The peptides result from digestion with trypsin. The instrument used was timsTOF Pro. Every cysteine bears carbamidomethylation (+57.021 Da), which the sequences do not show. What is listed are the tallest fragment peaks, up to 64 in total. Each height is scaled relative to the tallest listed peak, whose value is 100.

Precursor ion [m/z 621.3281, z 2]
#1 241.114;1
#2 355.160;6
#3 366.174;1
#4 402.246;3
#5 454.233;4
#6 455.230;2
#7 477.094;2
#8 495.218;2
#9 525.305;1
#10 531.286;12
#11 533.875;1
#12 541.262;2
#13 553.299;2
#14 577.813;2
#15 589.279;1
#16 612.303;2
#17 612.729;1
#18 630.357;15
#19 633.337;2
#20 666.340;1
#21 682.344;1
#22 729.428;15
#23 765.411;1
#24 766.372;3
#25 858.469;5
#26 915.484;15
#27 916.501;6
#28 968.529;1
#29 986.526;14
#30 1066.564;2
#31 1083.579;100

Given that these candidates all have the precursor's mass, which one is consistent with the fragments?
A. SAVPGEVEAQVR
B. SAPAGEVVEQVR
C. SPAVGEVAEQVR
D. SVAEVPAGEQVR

B. b and y ions matched: 4 for A, 10 for B, 5 for C and 3 for D.

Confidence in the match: 0.99
What each peak is:
  402.246 y3+
  531.286 y4+
  630.357 y5+
  729.428 y6+
  858.469 y7+
  915.484 y8+
  986.526 y9+
  1083.579 y10+
  577.813 y11++
  612.303 b7+
  366.174 b5-H2O+
  495.218 b6-H2O+
  355.160 internal PAGE
  454.233 internal PAGEV
  553.299 internal PAGEVV